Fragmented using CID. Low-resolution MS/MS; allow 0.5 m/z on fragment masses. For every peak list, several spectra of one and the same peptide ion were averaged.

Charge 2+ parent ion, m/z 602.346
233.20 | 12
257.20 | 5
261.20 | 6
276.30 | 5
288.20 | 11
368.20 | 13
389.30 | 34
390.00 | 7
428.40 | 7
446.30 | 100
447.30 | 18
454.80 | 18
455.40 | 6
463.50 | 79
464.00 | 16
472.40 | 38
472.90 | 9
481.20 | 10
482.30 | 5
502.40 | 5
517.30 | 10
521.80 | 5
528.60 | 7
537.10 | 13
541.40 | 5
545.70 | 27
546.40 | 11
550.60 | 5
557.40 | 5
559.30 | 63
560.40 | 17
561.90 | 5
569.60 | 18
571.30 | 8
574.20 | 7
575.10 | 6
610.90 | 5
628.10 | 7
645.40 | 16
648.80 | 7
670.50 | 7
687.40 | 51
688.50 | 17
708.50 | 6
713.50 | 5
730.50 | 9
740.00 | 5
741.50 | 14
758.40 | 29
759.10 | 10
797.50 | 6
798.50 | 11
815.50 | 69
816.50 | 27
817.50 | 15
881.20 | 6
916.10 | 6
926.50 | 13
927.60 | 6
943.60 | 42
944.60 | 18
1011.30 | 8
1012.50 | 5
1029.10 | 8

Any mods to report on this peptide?
No reportable modification.

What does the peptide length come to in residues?
Length: 10 residues.

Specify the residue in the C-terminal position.
R = arginine.

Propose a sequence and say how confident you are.
1. LFQQQLGTLR 0.99

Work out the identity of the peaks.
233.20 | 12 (a2)
257.20 | 5 (?)
261.20 | 6 (b2)
276.30 | 5 (?)
288.20 | 11 (y2)
368.20 | 13 (?)
389.30 | 34 (y3 or b3)
390.00 | 7 (?)
428.40 | 7 (?)
446.30 | 100 (y4)
447.30 | 18 (y4+i)
454.80 | 18 (?)
455.40 | 6 (?)
463.50 | 79 (y8-18(2+))
464.00 | 16 (?)
472.40 | 38 (y8(2+))
472.90 | 9 (?)
481.20 | 10 (?)
482.30 | 5 (?)
502.40 | 5 (?)
517.30 | 10 (b4)
521.80 | 5 (?)
528.60 | 7 (?)
537.10 | 13 (?)
541.40 | 5 (y5-18)
545.70 | 27 (?)
546.40 | 11 (?)
550.60 | 5 (?)
557.40 | 5 (?)
559.30 | 63 (y5)
560.40 | 17 (y5+i)
561.90 | 5 (?)
569.60 | 18 (?)
571.30 | 8 (?)
574.20 | 7 (?)
575.10 | 6 (?)
610.90 | 5 (?)
628.10 | 7 (?)
645.40 | 16 (b5)
648.80 | 7 (?)
670.50 | 7 (y6-17)
687.40 | 51 (y6)
688.50 | 17 (y6+i)
708.50 | 6 (?)
713.50 | 5 (?)
730.50 | 9 (a6)
740.00 | 5 (?)
741.50 | 14 (b6-17)
758.40 | 29 (b6)
759.10 | 10 (?)
797.50 | 6 (?)
798.50 | 11 (y7-17 or b7-17)
815.50 | 69 (y7)
816.50 | 27 (y7+i)
817.50 | 15 (?)
881.20 | 6 (?)
916.10 | 6 (?)
926.50 | 13 (y8-17)
927.60 | 6 (y8-17+i)
943.60 | 42 (y8)
944.60 | 18 (y8+i)
1011.30 | 8 (?)
1012.50 | 5 (?)
1029.10 | 8 (?)

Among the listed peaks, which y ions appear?
y2, y4, y5, y6, y7 and y8.

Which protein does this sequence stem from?
Glycine--tRNA ligase beta subunit (glyS, P00961), residues 353 to 362.